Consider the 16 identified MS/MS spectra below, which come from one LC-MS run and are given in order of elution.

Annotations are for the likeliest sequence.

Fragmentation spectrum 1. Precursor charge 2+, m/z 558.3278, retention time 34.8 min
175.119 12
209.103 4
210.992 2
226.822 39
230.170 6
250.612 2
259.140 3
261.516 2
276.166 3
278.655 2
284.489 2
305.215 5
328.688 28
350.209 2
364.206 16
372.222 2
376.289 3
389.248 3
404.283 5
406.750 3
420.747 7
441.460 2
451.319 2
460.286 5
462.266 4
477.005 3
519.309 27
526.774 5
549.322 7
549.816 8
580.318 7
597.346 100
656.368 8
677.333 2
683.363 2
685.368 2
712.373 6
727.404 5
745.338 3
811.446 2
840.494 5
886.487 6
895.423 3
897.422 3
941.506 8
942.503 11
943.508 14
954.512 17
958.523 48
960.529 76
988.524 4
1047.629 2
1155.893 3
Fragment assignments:
mz,ion
175.119,y1
276.166,y2
389.248,y3
460.286,y4
597.346,y5
712.373,y6
404.283,b1
519.309,b2
656.368,b3
727.404,b4
364.206,b4(2+)
840.494,b5
420.747,b5(2+)
259.140,y2-17
372.222,y3-17
580.318,y5-17
462.266,b6-18(2+)
376.289,a1
549.322,p-18(2+)
549.816,p-17(2+)
209.103,int(HA)
305.215,cleaved tag
Putative peptide: (tmtpro)-VDHALTR (confidence 99%)
Elemental formula: C42[13C]7H83N13[15N]2O14
Observed mass: 1114.641 Da

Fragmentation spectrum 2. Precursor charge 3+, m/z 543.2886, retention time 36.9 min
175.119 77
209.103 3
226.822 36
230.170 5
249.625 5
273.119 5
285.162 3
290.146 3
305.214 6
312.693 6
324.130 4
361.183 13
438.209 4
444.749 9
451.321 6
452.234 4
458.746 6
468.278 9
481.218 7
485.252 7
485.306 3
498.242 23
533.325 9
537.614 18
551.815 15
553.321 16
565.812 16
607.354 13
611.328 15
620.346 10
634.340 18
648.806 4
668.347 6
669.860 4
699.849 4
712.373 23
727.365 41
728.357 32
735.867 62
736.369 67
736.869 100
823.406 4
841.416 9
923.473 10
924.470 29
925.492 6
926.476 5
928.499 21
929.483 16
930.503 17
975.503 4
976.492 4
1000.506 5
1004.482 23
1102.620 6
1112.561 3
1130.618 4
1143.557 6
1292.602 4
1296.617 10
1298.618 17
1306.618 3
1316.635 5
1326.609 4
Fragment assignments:
mz,ion
175.119,y1
290.146,y2
361.183,y3
498.242,y4
249.625,y4(2+)
611.328,y5
712.373,y6
841.416,y7
1004.482,y8
468.278,b1
312.693,b2(2+)
458.746,b4(2+)
1130.618,b6
565.812,b6(2+)
634.340,b7(2+)
669.860,b8(2+)
273.119,y2-17
481.218,y4-17
823.406,y7-18
1143.557,y9-17
607.354,b2-17
1000.506,b5-17
1102.620,a6
537.614,p-17(3+)
324.130,int(HAD)
305.214,cleaved tag
Putative peptide: (tmtpro)-YRYETLHADR (confidence 99%)
Elemental formula: C66[13C]7H111N19[15N]2O21
Observed mass: 1626.844 Da

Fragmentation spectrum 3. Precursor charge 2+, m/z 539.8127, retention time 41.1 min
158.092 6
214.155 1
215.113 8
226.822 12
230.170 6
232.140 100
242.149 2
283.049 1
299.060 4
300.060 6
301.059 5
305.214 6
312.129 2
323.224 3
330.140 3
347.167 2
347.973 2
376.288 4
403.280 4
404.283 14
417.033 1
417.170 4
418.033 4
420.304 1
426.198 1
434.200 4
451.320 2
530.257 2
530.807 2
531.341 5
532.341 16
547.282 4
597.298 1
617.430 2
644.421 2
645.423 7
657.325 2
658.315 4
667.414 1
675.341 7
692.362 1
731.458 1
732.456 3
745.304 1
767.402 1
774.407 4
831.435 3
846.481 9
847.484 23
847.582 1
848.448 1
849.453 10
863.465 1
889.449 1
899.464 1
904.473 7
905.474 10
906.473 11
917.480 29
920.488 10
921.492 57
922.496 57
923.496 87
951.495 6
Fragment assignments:
mz,ion
232.140,y2
347.167,y3
434.200,y4
547.282,y5
675.341,y6
404.283,b1
532.341,b2
645.423,b3
732.456,b4
847.484,b5
158.092,y1-17
215.113,y2-17
330.140,y3-17
417.170,y4-17
530.257,y5-17
657.325,y6-18
658.315,y6-17
376.288,a1
617.430,a3
530.807,p-18(2+)
305.214,cleaved tag
Putative peptide: (tmtpro)-VQLSDGR (confidence 99%)
Elemental formula: C39[13C]7H80N12[15N]2O15
Observed mass: 1077.611 Da

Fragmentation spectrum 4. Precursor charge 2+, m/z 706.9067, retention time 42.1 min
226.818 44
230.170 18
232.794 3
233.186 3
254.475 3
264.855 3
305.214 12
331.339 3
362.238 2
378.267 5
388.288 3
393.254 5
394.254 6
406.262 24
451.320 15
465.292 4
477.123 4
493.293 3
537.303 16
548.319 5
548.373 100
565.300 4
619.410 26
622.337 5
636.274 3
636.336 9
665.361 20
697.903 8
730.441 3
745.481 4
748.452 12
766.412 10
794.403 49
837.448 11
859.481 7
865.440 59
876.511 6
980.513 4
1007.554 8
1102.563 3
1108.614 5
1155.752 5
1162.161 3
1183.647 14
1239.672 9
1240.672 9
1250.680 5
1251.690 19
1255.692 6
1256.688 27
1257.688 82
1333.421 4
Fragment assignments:
mz,ion
451.320,y1
548.373,y2
619.410,y3
748.452,y4
876.511,y5
1007.554,y6
406.262,b1
537.303,b2
665.361,b3
794.403,b4
865.440,b5
730.441,y4-18
859.481,y5-17
378.267,a1
766.412,a4
837.448,a5
697.903,p-18(2+)
305.214,cleaved tag
Putative peptide: (tmtpro)-TMQEAPK(tmtpro) (confidence 99%)
Elemental formula: C49[13C]14H107N11[15N]4O18S
Observed mass: 1411.799 Da

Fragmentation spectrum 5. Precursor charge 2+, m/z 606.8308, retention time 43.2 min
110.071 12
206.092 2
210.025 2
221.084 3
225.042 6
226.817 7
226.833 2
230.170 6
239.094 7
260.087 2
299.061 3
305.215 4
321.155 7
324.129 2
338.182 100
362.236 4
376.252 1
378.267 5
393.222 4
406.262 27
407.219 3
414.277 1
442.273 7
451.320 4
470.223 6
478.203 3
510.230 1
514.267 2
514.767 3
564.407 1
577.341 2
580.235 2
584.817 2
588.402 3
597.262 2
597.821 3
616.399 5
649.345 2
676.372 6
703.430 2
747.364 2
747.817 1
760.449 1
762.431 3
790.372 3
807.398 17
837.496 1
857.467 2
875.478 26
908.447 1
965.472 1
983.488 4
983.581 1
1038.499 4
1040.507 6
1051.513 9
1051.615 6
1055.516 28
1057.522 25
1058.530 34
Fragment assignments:
mz,ion
338.182,y2
510.230,y4
597.262,y5
807.398,y7
406.262,b1
616.399,b3
703.430,b4
760.449,b5
875.478,b6
321.155,y2-17
580.235,y5-17
790.372,y7-17
857.467,b6-18
378.267,a1
588.402,a3
597.821,p-18(2+)
260.087,int(SGD)
470.223,int(PISGD)
305.215,cleaved tag
Putative peptide: (tmtpro)-TPISGDYR (confidence 98%)
Elemental formula: C47[13C]7H86N12[15N]2O17
Observed mass: 1211.647 Da

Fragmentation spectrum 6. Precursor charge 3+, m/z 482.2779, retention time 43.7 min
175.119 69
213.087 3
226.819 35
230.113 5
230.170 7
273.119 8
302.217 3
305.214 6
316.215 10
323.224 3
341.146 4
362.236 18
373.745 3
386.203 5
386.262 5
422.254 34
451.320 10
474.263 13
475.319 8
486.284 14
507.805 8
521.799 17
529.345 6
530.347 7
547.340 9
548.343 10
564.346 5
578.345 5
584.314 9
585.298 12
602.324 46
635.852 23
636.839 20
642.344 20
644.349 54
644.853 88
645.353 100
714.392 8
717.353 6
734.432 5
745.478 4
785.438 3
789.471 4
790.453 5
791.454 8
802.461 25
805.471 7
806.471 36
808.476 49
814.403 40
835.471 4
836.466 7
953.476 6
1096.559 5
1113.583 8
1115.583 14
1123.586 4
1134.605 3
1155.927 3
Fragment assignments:
mz,ion
175.119,y1
474.263,y4
602.324,y5
717.353,y6
814.403,y7
362.236,b1
475.319,b2
316.215,b3(2+)
422.254,b5(2+)
486.284,b6(2+)
521.799,b7(2+)
578.345,b8(2+)
635.852,b9(2+)
273.119,y2-17
386.203,y3-17
584.314,y5-18
585.298,y5-17
953.476,y8-17
341.146,int(PDQ)
305.214,cleaved tag
Putative peptide: (tmtpro)-GIRPDQALDR (confidence 99%)
Elemental formula: C55[13C]7H106N18[15N]2O19
Observed mass: 1443.812 Da

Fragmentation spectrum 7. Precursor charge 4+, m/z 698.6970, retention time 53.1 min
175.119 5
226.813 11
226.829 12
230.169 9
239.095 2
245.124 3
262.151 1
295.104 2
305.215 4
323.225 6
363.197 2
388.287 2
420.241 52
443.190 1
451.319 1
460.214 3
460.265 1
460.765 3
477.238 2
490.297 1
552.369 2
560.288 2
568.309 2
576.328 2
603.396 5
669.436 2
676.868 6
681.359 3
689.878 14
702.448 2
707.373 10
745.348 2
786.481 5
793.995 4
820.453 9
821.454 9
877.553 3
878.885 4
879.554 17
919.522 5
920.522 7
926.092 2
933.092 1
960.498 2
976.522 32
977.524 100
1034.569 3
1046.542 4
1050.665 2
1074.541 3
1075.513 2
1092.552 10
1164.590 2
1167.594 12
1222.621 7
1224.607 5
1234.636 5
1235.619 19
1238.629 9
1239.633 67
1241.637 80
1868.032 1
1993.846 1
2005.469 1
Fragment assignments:
mz,ion
451.319,y1
552.369,y2
786.481,y4
793.995,y9(2+)
490.297,b2
702.448,b4
603.396,b6(2+)
669.436,b11(3+)
305.215,cleaved tag
Putative peptide: (tmtpro)-GQVLAK(tmtpro)PGTIK(tmtpro)PHTK(tmtpro) (confidence 90%)
Elemental formula: C103[13C]28H223N25[15N]8O31
Observed mass: 2790.759 Da

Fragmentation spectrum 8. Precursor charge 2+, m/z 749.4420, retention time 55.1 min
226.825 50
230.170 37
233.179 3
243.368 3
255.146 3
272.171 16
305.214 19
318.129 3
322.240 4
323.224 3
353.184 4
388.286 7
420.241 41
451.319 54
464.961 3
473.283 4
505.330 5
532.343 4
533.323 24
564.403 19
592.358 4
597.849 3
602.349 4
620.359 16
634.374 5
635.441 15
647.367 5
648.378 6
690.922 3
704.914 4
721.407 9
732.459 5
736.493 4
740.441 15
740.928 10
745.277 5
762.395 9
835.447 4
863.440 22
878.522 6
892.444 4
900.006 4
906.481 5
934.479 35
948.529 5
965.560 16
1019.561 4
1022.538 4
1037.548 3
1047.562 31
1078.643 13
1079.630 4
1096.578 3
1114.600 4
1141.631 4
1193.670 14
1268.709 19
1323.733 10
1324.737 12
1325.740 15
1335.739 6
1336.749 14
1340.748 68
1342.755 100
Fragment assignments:
mz,ion
451.319,y1
564.403,y2
635.441,y3
878.522,y5
965.560,y6
1078.643,y7
420.241,b1
533.323,b2
620.359,b3
863.440,b5
934.479,b6
1047.562,b7
732.459,y4-17
948.529,y6-17
602.349,b3-18
505.330,a2
592.358,a3
835.447,a5
906.481,a6
1019.561,a7
740.441,p-18(2+)
740.928,p-17(2+)
305.214,cleaved tag
Putative peptide: (tmtpro)-DISENALK(tmtpro) (confidence 99%)
Elemental formula: C53[13C]14H114N12[15N]4O21
Observed mass: 1496.869 Da

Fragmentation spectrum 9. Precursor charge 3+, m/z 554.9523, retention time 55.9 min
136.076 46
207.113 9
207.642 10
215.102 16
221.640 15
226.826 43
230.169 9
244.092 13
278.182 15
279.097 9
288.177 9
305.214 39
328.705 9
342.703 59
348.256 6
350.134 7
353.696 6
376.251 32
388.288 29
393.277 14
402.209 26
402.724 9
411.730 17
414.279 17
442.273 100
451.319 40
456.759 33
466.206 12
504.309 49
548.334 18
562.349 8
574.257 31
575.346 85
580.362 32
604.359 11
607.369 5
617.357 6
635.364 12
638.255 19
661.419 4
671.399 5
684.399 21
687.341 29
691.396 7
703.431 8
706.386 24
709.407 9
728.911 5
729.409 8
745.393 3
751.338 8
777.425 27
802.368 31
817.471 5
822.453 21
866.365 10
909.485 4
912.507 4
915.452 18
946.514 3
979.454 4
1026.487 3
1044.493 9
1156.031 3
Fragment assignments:
mz,ion
466.206,y4
638.255,y6
751.338,y7
866.365,y8
979.454,y9
442.273,b1
221.640,b1(2+)
278.182,b2(2+)
684.399,b3
342.703,b3(2+)
912.507,b5
456.759,b5(2+)
402.209,y4-64
574.257,y6-64
687.341,y7-64
802.368,y8-64
915.452,y9-64
1044.493,y10-64
414.279,a1
305.214,cleaved tag
Putative peptide: (tmtpro)-HIEIDLGDSGM(ox)R (confidence 99%)
Elemental formula: C63[13C]7H116N18[15N]2O24S
Observed mass: 1661.835 Da

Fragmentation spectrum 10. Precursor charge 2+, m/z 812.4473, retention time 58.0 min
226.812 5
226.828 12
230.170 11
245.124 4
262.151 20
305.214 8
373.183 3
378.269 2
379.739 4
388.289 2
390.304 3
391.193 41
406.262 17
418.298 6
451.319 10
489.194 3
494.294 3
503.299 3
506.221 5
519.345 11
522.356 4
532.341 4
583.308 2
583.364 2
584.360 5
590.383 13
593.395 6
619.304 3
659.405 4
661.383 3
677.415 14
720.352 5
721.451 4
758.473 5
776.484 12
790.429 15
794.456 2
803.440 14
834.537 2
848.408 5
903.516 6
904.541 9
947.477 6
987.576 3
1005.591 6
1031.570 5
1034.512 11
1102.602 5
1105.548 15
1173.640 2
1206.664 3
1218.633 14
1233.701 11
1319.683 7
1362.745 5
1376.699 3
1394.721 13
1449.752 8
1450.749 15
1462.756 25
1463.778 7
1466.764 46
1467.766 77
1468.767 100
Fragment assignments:
mz,ion
262.151,y2
391.193,y3
506.221,y4
619.304,y5
720.352,y6
848.408,y7
947.477,y8
1034.512,y9
1105.548,y10
1218.633,y11
406.262,b1
519.345,b2
590.383,b3
677.415,b4
776.484,b5
904.541,b6
1005.591,b7
1233.701,b9
1362.745,b10
245.124,y2-17
373.183,y3-18
489.194,y4-17
659.405,b4-18
758.473,b5-18
987.576,b7-18
378.269,a1
803.440,p-18(2+)
305.214,cleaved tag
Putative peptide: (tmtpro)-TLASVQTLDESR (confidence 99%)
Elemental formula: C62[13C]7H119N17[15N]2O25
Observed mass: 1622.880 Da
Probably co-isolated: (tmtpro)-INEEIQAAK(tmtpro), charge 2, m/z 812.48; its peaks: y1 451.319, y2 522.356, b2 532.341, y3 593.395, b3 661.383, y4 721.451, b4 790.429, y5 834.537, b5 903.516, b6 1031.570, b7 1102.602, b8 1173.640, y8 1206.664

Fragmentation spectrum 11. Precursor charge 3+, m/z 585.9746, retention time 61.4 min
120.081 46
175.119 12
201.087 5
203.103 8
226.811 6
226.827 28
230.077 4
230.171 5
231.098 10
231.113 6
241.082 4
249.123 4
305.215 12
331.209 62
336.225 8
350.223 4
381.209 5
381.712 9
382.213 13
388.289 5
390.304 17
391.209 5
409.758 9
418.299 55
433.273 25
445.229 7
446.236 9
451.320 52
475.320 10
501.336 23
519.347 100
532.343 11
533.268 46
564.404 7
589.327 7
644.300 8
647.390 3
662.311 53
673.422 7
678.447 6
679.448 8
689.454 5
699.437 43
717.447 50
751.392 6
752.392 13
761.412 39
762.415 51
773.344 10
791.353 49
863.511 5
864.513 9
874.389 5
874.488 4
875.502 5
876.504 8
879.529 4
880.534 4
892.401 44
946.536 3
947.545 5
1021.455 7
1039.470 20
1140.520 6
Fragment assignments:
mz,ion
175.119,y1
331.209,y3
446.236,y4
533.268,y5
662.311,y6
791.353,y7
892.401,y8
1039.470,y9
1140.520,y10
418.299,b1
519.347,b2
717.447,b4
864.513,b5
644.300,y6-18
773.344,y7-18
874.389,y8-18
1021.455,y9-18
501.336,b2-18
699.437,b4-18
947.545,b6-18
390.304,a1
689.454,a4
203.103,int(TE-28)
231.098,int(TE)
231.113,int(TF-18)
249.123,int(TF)
120.081,F immonium
305.215,cleaved tag
Putative peptide: (tmtpro)-ITPTFTEESDGVR (confidence 99%)
Elemental formula: C70[13C]7H123N17[15N]2O27
Observed mass: 1754.902 Da

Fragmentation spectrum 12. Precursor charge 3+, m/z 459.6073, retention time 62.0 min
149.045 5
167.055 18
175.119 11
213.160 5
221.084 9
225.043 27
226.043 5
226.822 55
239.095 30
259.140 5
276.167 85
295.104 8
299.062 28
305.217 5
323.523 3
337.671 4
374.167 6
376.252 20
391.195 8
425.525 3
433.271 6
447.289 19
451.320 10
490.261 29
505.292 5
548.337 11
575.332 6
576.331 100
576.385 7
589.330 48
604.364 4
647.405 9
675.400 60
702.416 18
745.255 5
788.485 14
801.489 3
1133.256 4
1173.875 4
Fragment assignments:
mz,ion
175.119,y1
276.167,y2
391.195,y3
490.261,y4
589.330,y5
702.416,y6
801.489,y7
376.252,b1
447.289,b2
576.331,b3
675.400,b4
788.485,b5
259.140,y2-17
374.167,y3-17
548.337,a3
647.405,a4
213.160,int(VL)
305.217,cleaved tag
Putative peptide: (tmtpro)-AAEVLVVDTR (confidence 99%)
Elemental formula: C54[13C]7H106N14[15N]2O19
Observed mass: 1375.800 Da

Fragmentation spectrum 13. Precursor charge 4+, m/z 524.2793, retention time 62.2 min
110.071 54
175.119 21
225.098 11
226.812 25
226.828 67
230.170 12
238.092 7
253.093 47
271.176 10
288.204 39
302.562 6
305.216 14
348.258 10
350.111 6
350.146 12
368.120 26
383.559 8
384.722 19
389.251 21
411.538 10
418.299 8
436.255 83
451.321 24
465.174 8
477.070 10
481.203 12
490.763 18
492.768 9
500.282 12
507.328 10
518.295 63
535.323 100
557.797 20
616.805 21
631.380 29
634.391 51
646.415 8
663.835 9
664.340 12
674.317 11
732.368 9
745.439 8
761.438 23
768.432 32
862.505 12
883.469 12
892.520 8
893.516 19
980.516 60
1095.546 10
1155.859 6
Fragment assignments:
mz,ion
175.119,y1
288.204,y2
389.251,y3
518.295,y4
631.380,y5
768.432,y6
384.722,y6(2+)
883.469,y7
980.516,y8
490.763,y8(2+)
1095.546,y9
616.805,y10(2+)
411.538,y10(3+)
674.317,y11(2+)
436.255,b1
535.323,b2
634.391,b3
862.505,b5
500.282,b6(2+)
557.797,b7(2+)
663.835,b9(2+)
732.368,b10(2+)
271.176,y2-17
507.328,a2
225.098,int(DH-28)
253.093,int(DH)
350.146,int(HDP)
368.120,int(DHD)
465.174,int(DHDP)
481.203,int(LDHD)
110.071,H immonium
305.216,cleaved tag
664.340,b9(2+) 13C
Putative peptide: (tmtpro)-MVVLDHDPDHIETLR (confidence 99%)
Elemental formula: C85[13C]7H149N23[15N]2O28S
Observed mass: 2093.088 Da

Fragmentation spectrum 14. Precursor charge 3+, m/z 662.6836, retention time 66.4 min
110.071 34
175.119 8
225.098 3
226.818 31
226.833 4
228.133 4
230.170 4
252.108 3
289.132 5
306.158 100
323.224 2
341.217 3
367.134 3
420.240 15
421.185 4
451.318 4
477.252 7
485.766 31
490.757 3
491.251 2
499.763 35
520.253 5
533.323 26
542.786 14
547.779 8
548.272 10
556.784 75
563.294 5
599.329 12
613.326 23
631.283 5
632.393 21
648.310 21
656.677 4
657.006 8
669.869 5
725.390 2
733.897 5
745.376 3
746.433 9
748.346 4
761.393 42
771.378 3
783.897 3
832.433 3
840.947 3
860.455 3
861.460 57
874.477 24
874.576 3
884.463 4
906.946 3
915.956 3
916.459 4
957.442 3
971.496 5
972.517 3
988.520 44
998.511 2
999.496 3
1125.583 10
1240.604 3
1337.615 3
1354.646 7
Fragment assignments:
mz,ion
175.119,y1
306.158,y2
421.185,y3
520.253,y4
648.310,y5
761.393,y6
874.477,y7
988.520,y8
1125.583,y9
563.294,y9(2+)
1240.604,y10
1354.646,y11
783.897,y13(2+)
420.240,b1
533.323,b2
632.393,b3
746.433,b4
861.460,b5
998.511,b6
499.763,b6(2+)
556.784,b7(2+)
613.326,b8(2+)
669.869,b9(2+)
733.897,b10(2+)
840.947,b12(2+)
289.132,y2-17
631.283,y5-17
971.496,y8-17
1337.615,y11-17
490.757,b6-18(2+)
491.251,b6-17(2+)
547.779,b7-18(2+)
548.272,b7-17(2+)
725.390,b10-17(2+)
832.433,b12-17(2+)
656.677,p-18(3+)
657.006,p-17(3+)
228.133,int(NI)
252.108,int(HN)
341.217,int(NII)
367.134,int(NDH)
110.071,H immonium
Putative peptide: (tmtpro)-DLVNDHNIIQVDMR (confidence 99%)
Elemental formula: C78[13C]7H141N23[15N]2O27S
Observed mass: 1985.029 Da

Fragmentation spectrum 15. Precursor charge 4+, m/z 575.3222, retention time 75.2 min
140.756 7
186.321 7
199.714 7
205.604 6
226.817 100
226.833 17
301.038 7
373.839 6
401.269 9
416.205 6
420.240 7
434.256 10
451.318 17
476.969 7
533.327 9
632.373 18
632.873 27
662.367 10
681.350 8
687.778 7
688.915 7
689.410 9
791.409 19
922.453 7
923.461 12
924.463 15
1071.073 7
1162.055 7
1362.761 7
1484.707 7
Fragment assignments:
mz,ion
401.269,y4(2+)
632.373,y8(2+)
688.915,y9(2+)
434.256,b1
533.327,b2
662.367,b3
791.409,b4
922.453,b5
632.873,y8(2+) 13C
Putative peptide: (tmtpro)-EVEEMIGYEIPK(tmtpro)PR (confidence 99%)
Elemental formula: C91[13C]14H170N20[15N]4O30S
Observed mass: 2297.260 Da

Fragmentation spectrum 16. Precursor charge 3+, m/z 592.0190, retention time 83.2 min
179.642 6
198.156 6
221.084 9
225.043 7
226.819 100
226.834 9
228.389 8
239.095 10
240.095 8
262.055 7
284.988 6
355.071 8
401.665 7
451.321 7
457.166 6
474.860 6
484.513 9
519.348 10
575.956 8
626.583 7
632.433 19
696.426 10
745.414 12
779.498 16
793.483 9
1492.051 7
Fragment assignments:
mz,ion
451.321,y1
696.426,y4
793.483,y5
519.348,b2
632.433,b3
779.498,b4
Putative peptide: (tmtpro)-TLIFAMPGSTK(tmtpro) (confidence 99%)
Elemental formula: C69[13C]14H138N14[15N]4O21S
Observed mass: 1773.035 Da

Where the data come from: The peptides come from proteins digested with trypsin. Mass spectrometer: Orbitrap Fusion Lumos.